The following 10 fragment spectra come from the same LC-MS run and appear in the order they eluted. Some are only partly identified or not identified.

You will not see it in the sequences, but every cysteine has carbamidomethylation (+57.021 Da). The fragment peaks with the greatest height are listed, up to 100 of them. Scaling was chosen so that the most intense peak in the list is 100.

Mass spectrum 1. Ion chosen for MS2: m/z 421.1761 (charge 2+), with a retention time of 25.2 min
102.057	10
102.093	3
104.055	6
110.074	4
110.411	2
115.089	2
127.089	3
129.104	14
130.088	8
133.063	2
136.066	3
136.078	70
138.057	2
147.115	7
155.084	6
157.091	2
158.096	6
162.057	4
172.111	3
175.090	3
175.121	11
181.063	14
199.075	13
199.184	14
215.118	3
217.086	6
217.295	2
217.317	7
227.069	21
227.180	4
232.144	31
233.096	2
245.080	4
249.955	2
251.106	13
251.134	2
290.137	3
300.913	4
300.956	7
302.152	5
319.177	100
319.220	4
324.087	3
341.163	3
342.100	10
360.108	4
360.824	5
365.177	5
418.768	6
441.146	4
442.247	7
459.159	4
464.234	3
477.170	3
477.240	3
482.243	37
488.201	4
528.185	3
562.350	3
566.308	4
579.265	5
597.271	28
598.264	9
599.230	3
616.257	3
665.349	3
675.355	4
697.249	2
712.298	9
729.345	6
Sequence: EDDYSGR 99%
Molecular formula: C33H48N10O16 | Calculated mass: 840.3250 Da | Termini: one end was not made by the enzyme
Assigned peaks: y3 at 319.177, imm(Y) at 136.078, y4 at 482.243, y2 at 232.144, y5 at 597.271, b2-H2O at 227.069, internal YS at 251.106, y1 at 175.121, b3-H2O at 342.100, a1 at 102.057, y6 at 712.298, a2 at 217.086, y1-NH3 at 158.096, y5-H2O at 579.265, y3-NH3 at 302.152, b2 at 245.080, b3 at 360.108, y5-H2O++ at 290.137, y2-NH3 at 215.118, y4-H2O at 464.234, internal YS-H2O at 233.096

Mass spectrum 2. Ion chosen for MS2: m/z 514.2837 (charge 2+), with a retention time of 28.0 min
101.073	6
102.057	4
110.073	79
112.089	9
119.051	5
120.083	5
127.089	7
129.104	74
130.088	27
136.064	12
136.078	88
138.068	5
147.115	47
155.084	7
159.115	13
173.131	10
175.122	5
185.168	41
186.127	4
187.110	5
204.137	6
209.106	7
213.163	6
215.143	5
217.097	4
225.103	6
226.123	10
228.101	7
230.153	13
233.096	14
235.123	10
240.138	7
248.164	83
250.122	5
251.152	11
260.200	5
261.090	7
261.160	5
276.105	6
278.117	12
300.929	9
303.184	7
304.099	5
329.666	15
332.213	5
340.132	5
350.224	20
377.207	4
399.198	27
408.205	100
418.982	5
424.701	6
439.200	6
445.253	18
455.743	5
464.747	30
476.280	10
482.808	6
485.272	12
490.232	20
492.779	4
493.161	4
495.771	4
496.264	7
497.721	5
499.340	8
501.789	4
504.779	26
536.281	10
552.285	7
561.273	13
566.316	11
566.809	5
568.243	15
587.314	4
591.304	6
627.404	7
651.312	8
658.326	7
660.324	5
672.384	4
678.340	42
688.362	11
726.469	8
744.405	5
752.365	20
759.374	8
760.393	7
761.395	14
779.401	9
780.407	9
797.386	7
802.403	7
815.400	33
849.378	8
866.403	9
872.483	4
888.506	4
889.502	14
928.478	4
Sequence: VLHSDVETK 99%
Molecular formula: C44H74N12O16 | Calculated mass: 1026.5346 Da | Termini: one end was not made by the enzyme
Assigned peaks: y7++ at 408.205, y2 at 248.164, imm(H) at 110.073, y1-H2O at 129.104, y1 at 147.115, y6 at 678.340, a2 at 185.168, y7 at 815.400, y8++ at 464.747, y7-H2O++ at 399.198, y1-NH3 at 130.088, b3 at 350.224, y2-H2O at 230.153, internal LH at 251.152, y4 at 476.280, b7 at 780.407, b5 at 552.285, y7-H2O at 797.386, y5 at 591.304, internal HSDV at 439.200, b2 at 213.163, internal HS at 225.103, internal HSD at 340.132, y8-H2O++ at 455.743, y6-H2O at 660.324, b3-H2O at 332.213, imm(E) at 102.057, y3 at 377.207

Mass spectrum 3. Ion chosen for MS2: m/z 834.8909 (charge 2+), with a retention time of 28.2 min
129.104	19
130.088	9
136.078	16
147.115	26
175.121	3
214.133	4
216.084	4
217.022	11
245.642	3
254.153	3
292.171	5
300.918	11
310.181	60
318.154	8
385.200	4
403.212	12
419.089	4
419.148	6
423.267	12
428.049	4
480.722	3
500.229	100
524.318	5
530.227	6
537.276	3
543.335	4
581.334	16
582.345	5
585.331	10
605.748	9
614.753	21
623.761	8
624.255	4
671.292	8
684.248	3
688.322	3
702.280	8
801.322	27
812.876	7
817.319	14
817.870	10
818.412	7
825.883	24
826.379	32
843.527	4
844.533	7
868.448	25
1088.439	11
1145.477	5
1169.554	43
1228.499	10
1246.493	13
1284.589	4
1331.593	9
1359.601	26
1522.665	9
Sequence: GRGNN[Deamidated]GEDGTEGTIYK 99%
Molecular formula: C67H105N21O29 | Calculated mass: 1667.7387 Da
Assigned peaks: b5 at 500.229, y2 at 310.181, y11 at 1169.554, parent-NH3++ at 826.379, b8 at 801.322, b14 at 1359.601, y1 at 147.115, y8 at 868.448, parent-H2O++ at 825.883, b13-H2O++ at 614.753, y1-H2O at 129.104, y5 at 581.334, imm(Y) at 136.078, y3 at 423.267, b11 at 1088.439, b13-H2O at 1228.499, y1-NH3 at 130.088, b15 at 1522.665, b14-H2O++ at 671.292, b13++ at 623.761, y2-H2O at 292.171, y4 at 524.318, y12 at 1284.589, b4 at 385.200, b2 at 214.133

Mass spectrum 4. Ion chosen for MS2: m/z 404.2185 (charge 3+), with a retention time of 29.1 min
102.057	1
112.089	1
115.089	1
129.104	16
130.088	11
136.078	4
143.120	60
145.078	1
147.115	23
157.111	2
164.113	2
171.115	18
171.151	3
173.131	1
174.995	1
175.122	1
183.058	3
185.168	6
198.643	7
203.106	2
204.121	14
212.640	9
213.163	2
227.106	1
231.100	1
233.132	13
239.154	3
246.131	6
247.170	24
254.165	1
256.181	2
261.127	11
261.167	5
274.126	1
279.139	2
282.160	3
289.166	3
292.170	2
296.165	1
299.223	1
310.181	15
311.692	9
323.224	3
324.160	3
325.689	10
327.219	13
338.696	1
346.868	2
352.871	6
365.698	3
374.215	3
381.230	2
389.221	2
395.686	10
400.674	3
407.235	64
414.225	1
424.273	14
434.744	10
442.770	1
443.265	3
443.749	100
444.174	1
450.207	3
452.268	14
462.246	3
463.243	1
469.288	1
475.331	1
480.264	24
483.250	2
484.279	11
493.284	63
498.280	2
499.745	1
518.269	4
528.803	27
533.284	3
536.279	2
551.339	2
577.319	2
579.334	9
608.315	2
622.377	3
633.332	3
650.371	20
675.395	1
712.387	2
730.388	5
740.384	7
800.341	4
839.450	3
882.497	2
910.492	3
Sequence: VLVVSDN[Deamidated]HGNR 35%
Assigned peaks: a2 at 185.168, y7 at 800.341, y2 at 289.166, y7++ at 400.674, y8++ at 450.207, b2 at 213.163, y1-H2O at 157.111, y4 at 483.250, y9++ at 499.745, y1 at 175.122, imm(R-NH3) at 112.089

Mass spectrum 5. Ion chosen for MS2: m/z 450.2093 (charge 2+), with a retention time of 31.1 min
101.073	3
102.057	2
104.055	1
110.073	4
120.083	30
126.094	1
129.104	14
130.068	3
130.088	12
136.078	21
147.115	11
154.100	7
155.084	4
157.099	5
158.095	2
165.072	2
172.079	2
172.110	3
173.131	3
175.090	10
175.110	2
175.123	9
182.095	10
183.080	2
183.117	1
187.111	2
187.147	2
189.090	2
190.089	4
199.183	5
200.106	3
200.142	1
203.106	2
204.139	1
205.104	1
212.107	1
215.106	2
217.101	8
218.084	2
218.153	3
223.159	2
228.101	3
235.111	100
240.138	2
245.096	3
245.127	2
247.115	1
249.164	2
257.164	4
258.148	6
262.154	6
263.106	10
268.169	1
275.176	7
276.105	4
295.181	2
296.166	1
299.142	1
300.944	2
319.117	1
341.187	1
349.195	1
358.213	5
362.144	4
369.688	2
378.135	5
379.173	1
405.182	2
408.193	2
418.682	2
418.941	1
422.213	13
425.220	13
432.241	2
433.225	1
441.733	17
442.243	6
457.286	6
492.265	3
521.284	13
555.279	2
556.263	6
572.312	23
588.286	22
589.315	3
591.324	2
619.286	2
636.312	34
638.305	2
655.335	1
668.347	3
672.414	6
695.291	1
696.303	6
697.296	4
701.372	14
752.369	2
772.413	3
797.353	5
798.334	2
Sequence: DFDVM[Oxidation]QK picked at isotope +1 99%
Molecular formula: C38H59N9O14S | Calculated mass: 897.3902 Da
Assigned peaks: a2 at 235.111, y5 at 636.312, imm(F) at 120.083, y5-CH4SO at 572.312, y1-H2O at 129.104, y4 at 521.284, y3 at 422.213, y1-NH3 at 130.088, y1 at 147.115, b2 at 263.106, y2 at 275.176, y2-NH3 at 258.148, y4-CH4SO at 457.286, b3 at 378.135, y3-CH4SO at 358.213, y2-H2O at 257.164, internal M[Oxidation]Q at 276.105, internal DVM[Oxidation] at 362.144, b2-H2O at 245.096, imm(Q) at 101.073, internal DV at 215.106, internal DV-CO at 187.111, y5-NH3 at 619.286, y3-NH3 at 405.182, imm(M) at 104.055, internal VM[Oxidation] at 247.115

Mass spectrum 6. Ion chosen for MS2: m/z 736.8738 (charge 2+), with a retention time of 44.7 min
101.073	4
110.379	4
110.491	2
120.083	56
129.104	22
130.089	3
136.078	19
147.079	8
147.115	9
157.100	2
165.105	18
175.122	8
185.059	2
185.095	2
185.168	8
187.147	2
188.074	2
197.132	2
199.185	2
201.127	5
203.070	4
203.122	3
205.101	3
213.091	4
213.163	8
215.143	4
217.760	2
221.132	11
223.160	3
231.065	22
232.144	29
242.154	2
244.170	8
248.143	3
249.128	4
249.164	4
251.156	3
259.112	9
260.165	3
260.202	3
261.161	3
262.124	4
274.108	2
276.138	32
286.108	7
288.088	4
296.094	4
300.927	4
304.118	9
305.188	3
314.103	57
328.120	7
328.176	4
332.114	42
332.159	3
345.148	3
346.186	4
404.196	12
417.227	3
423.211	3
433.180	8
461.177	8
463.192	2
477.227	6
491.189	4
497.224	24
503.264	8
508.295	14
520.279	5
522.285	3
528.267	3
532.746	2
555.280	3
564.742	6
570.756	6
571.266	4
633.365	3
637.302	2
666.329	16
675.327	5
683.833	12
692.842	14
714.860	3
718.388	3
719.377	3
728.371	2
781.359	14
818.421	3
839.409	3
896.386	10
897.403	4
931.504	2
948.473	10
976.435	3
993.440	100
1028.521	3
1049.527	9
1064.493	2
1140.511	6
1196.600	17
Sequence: FQFTGEELSQGTK picked at isotope +1 85%
Molecular formula: C65H98N16O23 | Calculated mass: 1470.6991 Da
Assigned peaks: imm(F) at 120.083, b2 at 276.138, y1-H2O at 129.104, y11 at 1196.600, y9 at 948.473, y10 at 1049.527, b2-NH3 at 259.112, y1 at 147.115, y5 at 520.279, imm(Q) at 101.073, y6 at 633.365, y1-NH3 at 130.089, b3 at 423.211, a2 at 248.143, y3 at 305.188

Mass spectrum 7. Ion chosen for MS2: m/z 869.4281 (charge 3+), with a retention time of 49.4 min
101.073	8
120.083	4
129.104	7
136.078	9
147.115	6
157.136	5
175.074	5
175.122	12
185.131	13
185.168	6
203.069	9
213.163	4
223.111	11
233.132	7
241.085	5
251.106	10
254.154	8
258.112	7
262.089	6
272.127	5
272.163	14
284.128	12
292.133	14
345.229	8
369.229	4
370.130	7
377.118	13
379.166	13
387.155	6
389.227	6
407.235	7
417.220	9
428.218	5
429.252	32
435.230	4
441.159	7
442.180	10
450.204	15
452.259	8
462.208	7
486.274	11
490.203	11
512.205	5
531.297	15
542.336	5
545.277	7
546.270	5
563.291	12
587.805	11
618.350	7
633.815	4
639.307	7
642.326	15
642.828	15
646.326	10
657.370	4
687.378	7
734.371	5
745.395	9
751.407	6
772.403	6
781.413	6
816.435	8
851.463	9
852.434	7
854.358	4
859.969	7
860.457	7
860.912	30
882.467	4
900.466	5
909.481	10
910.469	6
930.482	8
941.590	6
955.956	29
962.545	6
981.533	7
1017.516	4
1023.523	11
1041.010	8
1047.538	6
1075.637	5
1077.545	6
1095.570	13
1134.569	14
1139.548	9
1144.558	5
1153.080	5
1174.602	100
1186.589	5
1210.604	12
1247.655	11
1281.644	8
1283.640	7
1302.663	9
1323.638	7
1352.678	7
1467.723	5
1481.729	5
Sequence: DSVN[Deamidated]GVLTHNTPSPYNGTTFENIK 90%
Molecular formula: C113H172N30O41 | Calculated mass: 2605.2296 Da
Assigned peaks: y11++ iso1 at 642.828, y11++ at 642.326, y20++ at 1095.570, b3-H2O at 284.128, y9 at 1023.523, y8 at 909.481, b2 at 203.069, b11 at 1139.548, imm(Y) at 136.078, y11 at 1283.640, y12-H2O at 1352.678, y1-H2O at 129.104, b13 at 1323.638, y1 at 147.115, y6 at 751.407, y13++ at 734.371, y21++ at 1153.080, a2 at 175.074, y10 at 1186.589, y13 at 1467.723, y21-NH3++ at 1144.558, y11-NH3++ at 633.815, y18++ at 1017.516, imm(F) at 120.083

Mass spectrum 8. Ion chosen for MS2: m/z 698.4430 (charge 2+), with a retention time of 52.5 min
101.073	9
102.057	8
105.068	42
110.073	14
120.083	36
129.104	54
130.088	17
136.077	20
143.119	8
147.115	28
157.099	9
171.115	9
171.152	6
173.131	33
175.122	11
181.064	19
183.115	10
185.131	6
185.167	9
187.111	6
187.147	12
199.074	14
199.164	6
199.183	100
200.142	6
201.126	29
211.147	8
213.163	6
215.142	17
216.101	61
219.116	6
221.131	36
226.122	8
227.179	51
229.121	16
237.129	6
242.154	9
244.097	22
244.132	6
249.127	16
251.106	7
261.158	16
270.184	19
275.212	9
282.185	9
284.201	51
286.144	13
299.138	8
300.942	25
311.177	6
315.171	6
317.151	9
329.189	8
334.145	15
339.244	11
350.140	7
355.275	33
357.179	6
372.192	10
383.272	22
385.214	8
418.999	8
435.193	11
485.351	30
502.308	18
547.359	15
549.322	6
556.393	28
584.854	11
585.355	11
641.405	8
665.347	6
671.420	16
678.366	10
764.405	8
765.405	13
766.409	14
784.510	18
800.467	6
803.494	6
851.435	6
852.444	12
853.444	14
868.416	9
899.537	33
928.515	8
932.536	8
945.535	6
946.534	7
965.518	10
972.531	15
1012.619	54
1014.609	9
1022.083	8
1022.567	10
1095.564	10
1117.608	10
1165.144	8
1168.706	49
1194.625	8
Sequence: LIGVLDIDAPIKK picked at isotope +1 99%
Molecular formula: C65H115N15O18 | Calculated mass: 1393.8545 Da
Assigned peaks: a2 at 199.183, y9 at 1012.619, y1-H2O at 129.104, b2 at 227.179, b3 at 284.201, y11 at 1168.706, a4 at 355.275, y8 at 899.537, y4 at 485.351, y1 at 147.115, y5 at 556.393, b4 at 383.272, internal IGV at 270.184, y7 at 784.510, y1-NH3 at 130.088, y6 at 671.420, y11++ iso1 at 585.355, internal PIK at 339.244, y11++ at 584.854, y2 at 275.212, internal API at 282.185, y12++ at 641.405, internal GVLD at 385.214

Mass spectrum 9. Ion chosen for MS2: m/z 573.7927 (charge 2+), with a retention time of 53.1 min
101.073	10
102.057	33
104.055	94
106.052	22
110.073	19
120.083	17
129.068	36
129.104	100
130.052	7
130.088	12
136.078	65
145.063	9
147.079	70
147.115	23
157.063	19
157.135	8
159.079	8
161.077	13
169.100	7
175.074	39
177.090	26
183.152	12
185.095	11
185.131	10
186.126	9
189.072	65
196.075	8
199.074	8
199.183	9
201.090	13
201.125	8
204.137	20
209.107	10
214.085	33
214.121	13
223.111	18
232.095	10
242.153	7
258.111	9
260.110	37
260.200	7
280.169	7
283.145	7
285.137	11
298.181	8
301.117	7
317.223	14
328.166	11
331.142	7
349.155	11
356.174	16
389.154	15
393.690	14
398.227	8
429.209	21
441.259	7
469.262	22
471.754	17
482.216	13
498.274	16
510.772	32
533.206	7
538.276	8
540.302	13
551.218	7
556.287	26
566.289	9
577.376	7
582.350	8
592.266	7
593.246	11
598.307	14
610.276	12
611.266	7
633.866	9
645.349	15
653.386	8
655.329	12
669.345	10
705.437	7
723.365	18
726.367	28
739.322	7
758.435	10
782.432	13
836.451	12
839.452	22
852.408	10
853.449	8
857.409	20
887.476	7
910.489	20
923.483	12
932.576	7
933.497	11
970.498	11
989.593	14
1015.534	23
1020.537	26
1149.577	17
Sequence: MGAEIFHALAS 99%
Molecular formula: C51H79N13O15S | Calculated mass: 1145.5539 Da | Termini: one end was not made by the enzyme
Assigned peaks: imm(M) at 104.055, b2 at 189.072, b3 at 260.110, imm(E) at 102.057, y2 at 177.090, y10 at 1015.534, y1 at 106.052, internal IFHA at 469.262, b8++ at 429.209, b8 at 857.409, imm(H) at 110.073, imm(F) at 120.083, y5 at 498.274, internal FHA at 356.174, b4 at 389.154, y6 at 645.349, b7++ at 393.690, a2 at 161.077, b9 at 970.498, y7 at 758.435, internal GAE at 258.111, y2-H2O at 159.079, internal IFH at 398.227, y8 at 887.476

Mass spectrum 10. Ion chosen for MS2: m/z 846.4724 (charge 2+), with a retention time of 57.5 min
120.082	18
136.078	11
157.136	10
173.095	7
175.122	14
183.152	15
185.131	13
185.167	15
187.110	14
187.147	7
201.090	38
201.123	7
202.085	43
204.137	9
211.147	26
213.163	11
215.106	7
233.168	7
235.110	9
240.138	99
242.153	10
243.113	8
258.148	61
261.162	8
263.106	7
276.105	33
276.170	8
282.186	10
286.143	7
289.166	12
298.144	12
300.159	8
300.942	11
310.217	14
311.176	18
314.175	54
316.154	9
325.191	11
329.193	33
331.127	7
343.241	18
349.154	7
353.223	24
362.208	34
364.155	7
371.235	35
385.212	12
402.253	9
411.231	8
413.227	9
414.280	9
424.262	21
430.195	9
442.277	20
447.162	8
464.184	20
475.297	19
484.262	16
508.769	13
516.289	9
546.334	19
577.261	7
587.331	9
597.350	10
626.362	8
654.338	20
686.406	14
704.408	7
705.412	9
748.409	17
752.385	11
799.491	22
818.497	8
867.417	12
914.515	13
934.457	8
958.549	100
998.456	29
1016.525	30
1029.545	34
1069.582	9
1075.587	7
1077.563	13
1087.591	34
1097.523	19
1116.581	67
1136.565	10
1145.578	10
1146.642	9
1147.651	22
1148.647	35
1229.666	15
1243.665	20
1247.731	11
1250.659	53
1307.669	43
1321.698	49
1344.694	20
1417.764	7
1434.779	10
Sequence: ASVIAYEPIW[Oxidation]AIGTGK 75%
Assigned peaks: y9 at 958.549, b3-H2O at 240.138, b3 at 258.148, y11 at 1250.659, y12 at 1321.698, b4 at 371.235, y4 at 362.208, y10 at 1087.591, b4-H2O at 353.223, b5-H2O at 424.262, y5 at 475.297, y6 at 546.334, a4 at 343.241, y7 at 748.409, internal PIW[Oxidation]A at 484.262, y2-NH3 at 187.110, imm(Y) at 136.078, y13 at 1434.779, internal AIG at 242.153, internal PIW[Oxidation]AI at 597.350, y2 at 204.137, y10-H2O at 1069.582, b6-H2O at 587.331, internal PIW[Oxidation] at 413.227, y13-NH3 at 1417.764, internal AYE at 364.155

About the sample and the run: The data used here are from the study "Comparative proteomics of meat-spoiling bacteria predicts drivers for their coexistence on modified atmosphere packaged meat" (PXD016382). Recorded for this sample: material: bacterial cells; medium: meat simulation medium; time: exponential growth phase. The proteins were cleaved with trypsin. Instrument and fragmentation method: Q Exactive HF-X, HCD.